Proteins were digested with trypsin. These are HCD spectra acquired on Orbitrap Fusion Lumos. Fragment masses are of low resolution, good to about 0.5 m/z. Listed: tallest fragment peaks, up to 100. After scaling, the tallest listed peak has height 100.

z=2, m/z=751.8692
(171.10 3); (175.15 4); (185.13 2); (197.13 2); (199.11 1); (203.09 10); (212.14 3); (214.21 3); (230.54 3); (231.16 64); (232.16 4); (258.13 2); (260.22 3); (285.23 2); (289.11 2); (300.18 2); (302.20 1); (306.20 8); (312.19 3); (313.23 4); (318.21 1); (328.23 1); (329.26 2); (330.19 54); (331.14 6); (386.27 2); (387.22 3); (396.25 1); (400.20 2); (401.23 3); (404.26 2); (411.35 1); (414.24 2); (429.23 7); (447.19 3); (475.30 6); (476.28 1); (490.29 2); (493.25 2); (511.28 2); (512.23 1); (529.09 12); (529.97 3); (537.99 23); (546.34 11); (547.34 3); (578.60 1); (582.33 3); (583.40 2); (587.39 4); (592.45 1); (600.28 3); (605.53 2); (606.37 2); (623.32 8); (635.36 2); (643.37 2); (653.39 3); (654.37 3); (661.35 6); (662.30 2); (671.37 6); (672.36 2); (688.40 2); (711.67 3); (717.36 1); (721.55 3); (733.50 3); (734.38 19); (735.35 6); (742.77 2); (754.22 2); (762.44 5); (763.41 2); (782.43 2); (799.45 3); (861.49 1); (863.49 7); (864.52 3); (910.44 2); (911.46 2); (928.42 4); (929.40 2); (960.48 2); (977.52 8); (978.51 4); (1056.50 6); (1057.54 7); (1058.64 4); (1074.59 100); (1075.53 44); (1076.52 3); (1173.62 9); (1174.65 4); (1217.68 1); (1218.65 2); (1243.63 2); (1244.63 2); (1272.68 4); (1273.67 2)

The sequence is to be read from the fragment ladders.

The precursor ion (m/z 751.8692, charge 2+) has a neutral mass of 1501.724 Da.

Start at 19.018 (water plus a proton) and follow the y series from the C-terminus:
y 404.26: +385.24 = a gap (residues unknown)
y 475.30: +71.04 = A
y 546.34: +71.04 = A
y 661.35: +115.01 = D
y 762.44: +101.09 = T
y 863.49: +101.05 = T
y 977.52: +114.03 = N
y 1074.59: +97.07 = P
y 1173.62: +99.03 = V
y 1272.68: +99.06 = V
Spacing between the final y ion and MH+: 230.05 = a gap consistent with D + D, or E + T, or M + V

b-ion ladder, read starting at the N-terminus, from a single proton (1.007):
b2 231.16: +230.15 = a gap consistent with D + D, or E + T, or M + V
b3 330.19: +99.03 = V
b4 429.23: +99.04 = V

What the steps support is <230.15>VVPNTTDAA<385.24>; they leave the rest open.

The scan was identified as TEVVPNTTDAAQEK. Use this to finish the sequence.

TE accounts for the 230.15 gap (calc. 230.090).
QEK accounts for the 385.24 gap (calc. 385.196).
Its calculated mass is 1501.726 Da, and the precursor gives 1501.724.

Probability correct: 99%
Matched peaks:
  404.26 y3
  475.30 y4
  546.34 y5
  661.35 y6
  762.44 y7
  863.49 y8
  977.52 y9
  1074.59 y10
  537.99 y10²⁺
  1173.62 y11
  587.39 y11²⁺
  1272.68 y12
  231.16 b2
  330.19 b3
  429.23 b4
  386.27 y3-H2O
  387.22 y3-NH3
  643.37 y6-H2O
  1056.50 y10-H2O
  1057.54 y10-NH3
  529.09 y10-H2O²⁺
  312.19 b3-H2O
  623.32 b6-NH3
  203.09 a2
  401.23 a4
  476.28 y4+i
  547.34 y5+i
  662.30 y6+i
  763.41 y7+i
  864.52 y8+i
  978.51 y9+i
  1058.64 y10-NH3+i
  1075.53 y10+i
  1174.65 y11+i
  1273.67 y12+i